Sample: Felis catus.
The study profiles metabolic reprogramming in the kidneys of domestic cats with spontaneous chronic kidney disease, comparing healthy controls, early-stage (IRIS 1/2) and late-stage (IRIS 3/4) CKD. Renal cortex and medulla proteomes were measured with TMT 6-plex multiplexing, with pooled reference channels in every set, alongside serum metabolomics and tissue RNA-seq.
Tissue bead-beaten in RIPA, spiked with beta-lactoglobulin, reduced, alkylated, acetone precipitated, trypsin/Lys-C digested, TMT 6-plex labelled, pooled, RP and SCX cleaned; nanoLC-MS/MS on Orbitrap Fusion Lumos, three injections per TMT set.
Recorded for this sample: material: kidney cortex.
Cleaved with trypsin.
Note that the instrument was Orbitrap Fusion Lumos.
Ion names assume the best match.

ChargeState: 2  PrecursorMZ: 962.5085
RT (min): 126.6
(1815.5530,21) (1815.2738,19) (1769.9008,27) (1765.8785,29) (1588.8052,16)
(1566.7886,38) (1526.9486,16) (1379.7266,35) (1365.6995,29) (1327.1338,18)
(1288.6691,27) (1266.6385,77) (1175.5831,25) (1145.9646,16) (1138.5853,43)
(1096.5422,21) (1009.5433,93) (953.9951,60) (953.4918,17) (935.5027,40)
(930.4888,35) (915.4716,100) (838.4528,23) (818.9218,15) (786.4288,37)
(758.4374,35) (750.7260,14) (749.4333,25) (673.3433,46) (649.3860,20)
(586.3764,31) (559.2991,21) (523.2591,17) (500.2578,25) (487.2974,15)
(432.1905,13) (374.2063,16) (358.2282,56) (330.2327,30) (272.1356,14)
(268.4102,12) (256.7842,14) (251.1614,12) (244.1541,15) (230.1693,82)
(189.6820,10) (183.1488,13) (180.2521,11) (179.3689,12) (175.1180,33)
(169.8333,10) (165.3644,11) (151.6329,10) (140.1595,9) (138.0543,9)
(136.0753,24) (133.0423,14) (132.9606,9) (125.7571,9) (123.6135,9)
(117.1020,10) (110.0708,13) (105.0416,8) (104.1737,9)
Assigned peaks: 915.4716 is b6, 1009.5433 is y8, 230.1693 is tag ion, 953.9951 is precursor-17(2+), 358.2282 is b1, 673.3433 is b4, 1138.5853 is y9, 1566.7886 is y13, 786.4288 is b5, 758.4374 is a5, 175.1180 is y1, 330.2327 is a1, 1365.6995 is y11, 1288.6691 is b9, 749.4333 is y6, 1175.5831 is b8, 136.0753 is imm(Y), 559.2991 is b3, 523.2591 is y4, 953.4918 is precursor-18(2+), 374.2063 is int. PYL, 272.1356 is y2-17
Proposed sequence: [+229.1629]-QNSNIEPYLIFSNR [0.99]
Elemental formula: C83[13C]4H135N22[15N]O26 | Matched intensity: 54% | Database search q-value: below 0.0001 | From protein: EGF-like domain-containing protein (LRP2, A0ABI8A380) | Location: 3193-3206 | Precursor neutral mass: 1923.002 Da